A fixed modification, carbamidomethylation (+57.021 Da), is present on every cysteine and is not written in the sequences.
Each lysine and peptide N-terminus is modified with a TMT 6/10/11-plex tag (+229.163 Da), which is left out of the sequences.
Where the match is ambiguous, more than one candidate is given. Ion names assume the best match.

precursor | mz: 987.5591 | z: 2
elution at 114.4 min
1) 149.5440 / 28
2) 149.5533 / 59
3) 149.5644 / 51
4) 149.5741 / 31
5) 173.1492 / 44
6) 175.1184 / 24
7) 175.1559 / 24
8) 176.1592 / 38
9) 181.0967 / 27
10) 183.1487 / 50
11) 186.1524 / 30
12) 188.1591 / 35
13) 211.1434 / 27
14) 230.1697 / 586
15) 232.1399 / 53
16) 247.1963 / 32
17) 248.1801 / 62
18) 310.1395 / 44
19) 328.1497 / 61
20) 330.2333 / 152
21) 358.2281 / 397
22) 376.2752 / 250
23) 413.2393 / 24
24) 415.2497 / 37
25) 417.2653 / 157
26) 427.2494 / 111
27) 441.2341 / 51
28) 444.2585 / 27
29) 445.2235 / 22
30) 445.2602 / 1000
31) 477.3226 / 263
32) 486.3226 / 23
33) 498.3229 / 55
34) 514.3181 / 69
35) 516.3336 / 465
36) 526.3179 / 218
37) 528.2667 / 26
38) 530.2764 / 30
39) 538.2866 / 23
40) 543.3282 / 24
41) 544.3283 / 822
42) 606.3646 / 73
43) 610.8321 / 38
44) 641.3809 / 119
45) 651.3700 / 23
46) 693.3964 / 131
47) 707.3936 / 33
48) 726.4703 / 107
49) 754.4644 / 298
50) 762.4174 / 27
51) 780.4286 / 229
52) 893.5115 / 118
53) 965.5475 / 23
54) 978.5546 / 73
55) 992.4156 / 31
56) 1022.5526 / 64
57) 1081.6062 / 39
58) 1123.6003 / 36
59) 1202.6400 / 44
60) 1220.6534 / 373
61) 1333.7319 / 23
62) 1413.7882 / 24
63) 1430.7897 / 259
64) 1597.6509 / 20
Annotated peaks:
* 183.1487 = int(PL-CO)
* 211.1434 = int(PL)
* 230.1697 = intact tag
* 310.1395 = int(PTE-H2O)
* 328.1497 = int(PTE)
* 330.2333 = a1
* 358.2281 = b1
* 376.2752 = y1
* 417.2653 = a2
* 427.2494 = b2-H2O
* 441.2341 = int(LPTE)
* 445.2602 = b2
* 477.3226 = y2
* 516.3336 = a3
* 526.3179 = b3-H2O
* 528.2667 = int(PTELS)
* 538.2866 = int(PLPTE)
* 544.3283 = b3
* 606.3646 = y3
* 610.8321 = y9^2
* 641.3809 = b4
* 651.3700 = int(PLPTEL)
* 693.3964 = y4
* 726.4703 = a5
* 754.4644 = b5
* 762.4174 = y5-H2O
* 780.4286 = y5
* 893.5115 = y6
* 978.5546 = prec-H2O^2
* 1022.5526 = y7
* 1081.6062 = b8
* 1123.6003 = y8
* 1202.6400 = y9-H2O
* 1220.6534 = y9
* 1333.7319 = y10
* 1430.7897 = y11
Candidate sequences:
1) QSVPLPTELSSETK: very strong
PTMs: only the fixed ones
Monoisotopic mass: 1973.1087 Da
Error: -2.5 ppm
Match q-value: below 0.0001
Precursor neutral mass: 1973.104 Da

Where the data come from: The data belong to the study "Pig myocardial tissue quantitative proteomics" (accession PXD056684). Sample source (organism): Sus scrofa domesticus. Experimental condition: strain: Large White; material: myocardial tissue. The peptides come from proteins digested with trypsin. The instrument in this experiment was Orbitrap Fusion; ions were fragmented by HCD.